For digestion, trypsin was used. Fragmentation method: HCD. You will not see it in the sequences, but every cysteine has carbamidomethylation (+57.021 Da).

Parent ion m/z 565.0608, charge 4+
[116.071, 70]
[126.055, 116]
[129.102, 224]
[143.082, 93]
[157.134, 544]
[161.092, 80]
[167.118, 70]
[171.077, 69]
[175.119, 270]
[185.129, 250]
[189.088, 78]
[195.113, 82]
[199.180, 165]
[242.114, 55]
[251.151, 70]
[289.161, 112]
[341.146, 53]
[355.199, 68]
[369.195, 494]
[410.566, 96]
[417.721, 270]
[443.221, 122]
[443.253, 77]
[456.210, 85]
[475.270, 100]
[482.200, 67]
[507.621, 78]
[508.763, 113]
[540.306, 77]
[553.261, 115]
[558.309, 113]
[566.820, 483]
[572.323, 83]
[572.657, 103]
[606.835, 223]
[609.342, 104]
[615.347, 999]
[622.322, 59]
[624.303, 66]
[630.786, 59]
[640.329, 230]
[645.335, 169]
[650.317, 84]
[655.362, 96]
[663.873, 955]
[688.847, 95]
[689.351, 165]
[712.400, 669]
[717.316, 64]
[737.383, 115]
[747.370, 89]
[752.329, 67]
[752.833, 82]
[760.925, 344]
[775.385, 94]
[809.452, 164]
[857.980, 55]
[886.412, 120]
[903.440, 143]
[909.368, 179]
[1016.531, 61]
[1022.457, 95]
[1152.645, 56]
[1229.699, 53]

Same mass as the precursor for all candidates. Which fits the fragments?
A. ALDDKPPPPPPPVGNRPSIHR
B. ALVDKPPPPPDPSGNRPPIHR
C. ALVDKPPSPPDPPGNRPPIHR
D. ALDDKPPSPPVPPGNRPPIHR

A

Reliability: 99%
Assigned peaks:
| m/z | ion |
|---|---|
| 615.347 | y11^2+ |
| 663.873 | y12^2+ |
| 712.400 | y13^2+ |
| 157.134 | a2 |
| 369.195 | b7^2+ |
| 566.820 | y10^2+ |
| 760.925 | y14^2+ |
| 175.119 | y1 |
| 417.721 | b8^2+ |
| 185.129 | b2 |
| 640.329 | b6 |
| 606.835 | y11-NH3^2+ |
| 809.452 | y15^2+ |
| 737.383 | b7 |
| 558.309 | y10-NH3^2+ |
| 609.342 | y5 |
| 572.657 | y16^3+ M+1 |
| 475.270 | y13^3+ |
| 410.566 | y11^3+ |
| 655.362 | y12-NH3^2+ |
| 456.210 | int. DDKP |
| 572.323 | y16^3+ |
| 195.113 | int. PP |
| 507.621 | y14^3+ |
| 167.118 | b2-H2O |
| 251.151 | int. IH |
| 622.322 | b6-H2O |
| 857.980 | y16^2+ |